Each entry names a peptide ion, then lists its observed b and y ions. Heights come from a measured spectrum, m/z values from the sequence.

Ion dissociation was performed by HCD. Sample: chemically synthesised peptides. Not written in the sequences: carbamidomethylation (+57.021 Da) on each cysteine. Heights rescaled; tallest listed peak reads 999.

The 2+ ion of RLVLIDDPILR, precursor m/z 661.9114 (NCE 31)
- 175.119	140 <y1>
- 461.771	30 <b8^2+>
- 498.340	999 <y4>
- 613.367	120 <y5>
- 710.456	160 <b6>
- 728.394	10 <y6>
- 825.483	639 <b7>
- 1035.620	30 <b9>
- 1148.704	20 <b10>
- 1166.714	20 <y10>

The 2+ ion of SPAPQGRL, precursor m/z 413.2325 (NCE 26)
- 185.092	330 <b2>
- 256.129	270 <b3>
- 285.672	420 <y5^2+>
- 321.190	120 <y6^2+>
- 345.224	30 <y3>
- 369.716	200 <y7^2+>
- 473.283	80 <y4>
- 570.336	999 <y5>
- 641.373	410 <y6>
- 738.426	20 <y7>

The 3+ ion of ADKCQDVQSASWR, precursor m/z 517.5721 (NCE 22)
- 175.119	30 <y1>
- 187.071	60 <b2>
- 260.137	20 <y4^2+>
- 303.653	50 <y5^2+>
- 359.645	210 <b6^2+>
- 361.198	50 <y2>
- 367.683	170 <y6^2+>
- 409.179	210 <b7^2+>
- 417.217	50 <y7^2+>
- 448.230	200 <y3>
- 473.208	280 <b8^2+>
- 516.724	80 <b9^2+>
- 519.267	250 <y4>
- 552.243	30 <b10^2+>
- 603.255	70 <b5>
- 606.299	999 <y5>
- 618.775	10 <y10^2+>
- 682.822	110 <y11^2+>
- 718.282	370 <b6>
- 734.358	629 <y6>
- 740.336	30 <y12^2+>
- 817.351	260 <b7>
- 833.426	40 <y7>
- 945.409	20 <b8>

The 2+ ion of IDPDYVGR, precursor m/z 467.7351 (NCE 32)
- 175.119	50 <y1>
- 229.118	210 <b2>
- 232.140	110 <y2>
- 331.209	150 <y3>
- 353.680	999 <y6^2+>
- 411.193	30 <y7^2+>
- 494.272	669 <y4>
- 609.299	679 <y5>
- 706.352	959 <y6>
- 821.379	80 <y7>